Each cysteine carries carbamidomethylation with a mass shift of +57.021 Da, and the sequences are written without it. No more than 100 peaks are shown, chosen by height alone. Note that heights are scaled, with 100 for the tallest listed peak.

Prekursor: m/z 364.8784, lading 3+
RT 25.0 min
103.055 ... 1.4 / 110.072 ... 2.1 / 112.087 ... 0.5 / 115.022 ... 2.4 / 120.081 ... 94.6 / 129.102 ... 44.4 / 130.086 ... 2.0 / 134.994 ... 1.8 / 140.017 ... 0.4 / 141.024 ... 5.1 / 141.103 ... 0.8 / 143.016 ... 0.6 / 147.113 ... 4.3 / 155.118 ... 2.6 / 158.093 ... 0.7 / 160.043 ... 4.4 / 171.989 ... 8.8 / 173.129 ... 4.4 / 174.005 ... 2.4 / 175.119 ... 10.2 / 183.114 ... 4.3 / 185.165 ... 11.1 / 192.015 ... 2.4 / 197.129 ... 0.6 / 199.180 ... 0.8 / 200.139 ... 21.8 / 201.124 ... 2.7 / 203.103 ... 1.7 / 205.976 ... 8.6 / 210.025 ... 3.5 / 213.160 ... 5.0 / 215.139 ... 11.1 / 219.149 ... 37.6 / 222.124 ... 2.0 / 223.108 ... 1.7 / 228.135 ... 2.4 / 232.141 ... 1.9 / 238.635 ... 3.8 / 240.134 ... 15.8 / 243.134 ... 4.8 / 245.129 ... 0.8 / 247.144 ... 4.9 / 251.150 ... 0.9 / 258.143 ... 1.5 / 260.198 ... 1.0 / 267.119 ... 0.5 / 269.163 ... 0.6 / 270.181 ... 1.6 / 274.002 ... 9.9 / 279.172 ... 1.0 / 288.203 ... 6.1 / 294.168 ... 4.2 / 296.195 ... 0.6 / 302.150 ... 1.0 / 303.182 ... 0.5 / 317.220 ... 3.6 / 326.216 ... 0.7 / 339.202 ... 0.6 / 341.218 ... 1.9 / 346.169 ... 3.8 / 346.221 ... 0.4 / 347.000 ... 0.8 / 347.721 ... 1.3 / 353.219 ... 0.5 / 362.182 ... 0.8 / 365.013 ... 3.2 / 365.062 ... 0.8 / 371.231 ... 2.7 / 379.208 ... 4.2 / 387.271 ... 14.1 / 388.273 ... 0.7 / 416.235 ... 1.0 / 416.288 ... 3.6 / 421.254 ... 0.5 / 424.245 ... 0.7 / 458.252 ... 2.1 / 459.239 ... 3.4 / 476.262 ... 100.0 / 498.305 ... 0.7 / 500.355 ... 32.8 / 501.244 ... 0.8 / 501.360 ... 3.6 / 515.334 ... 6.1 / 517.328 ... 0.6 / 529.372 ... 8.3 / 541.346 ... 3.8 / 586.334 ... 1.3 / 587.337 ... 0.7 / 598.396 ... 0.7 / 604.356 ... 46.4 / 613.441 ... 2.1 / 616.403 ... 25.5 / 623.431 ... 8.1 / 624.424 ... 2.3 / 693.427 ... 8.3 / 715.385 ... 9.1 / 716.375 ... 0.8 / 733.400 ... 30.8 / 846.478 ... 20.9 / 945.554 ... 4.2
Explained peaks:
112.087 → imm(R-NH3)
120.081 → imm(F)
158.093 → y1-NH3
175.119 → y1
185.165 → VL-CO internal
213.160 → VL internal
215.139 → LE-CO internal
219.149 → a2
232.141 → y2
238.635 → y4++
240.134 → EK-H2O internal
243.134 → LE internal
245.129 → PF internal
247.144 → b2
258.143 → EK internal
294.168 → y5-NH3++
302.150 → PFG internal
353.219 → LEK-H2O internal
362.182 → y3-NH3
371.231 → LEK internal
379.208 → y3
458.252 → y4-H2O
459.239 → y4-NH3
476.262 → y4
604.356 → y5
715.385 → y6-H2O
716.375 → y6-NH3
733.400 → y6
846.478 → y7
945.554 → y8
ID: FVLEKPFGR
Match probability: 0.99
Error: +0.6 ppm | Share of listed intensity explained: 59% | Protein's organism: Acanthamoeba castellanii | Precursor neutral mass: 1091.613 Da

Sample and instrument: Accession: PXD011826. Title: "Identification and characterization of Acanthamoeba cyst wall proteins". Taxonomy: Acanthamoeba castellanii str. Neff. Sample details: strain: Neff; material: purified mature cyst walls. Digest: trypsin.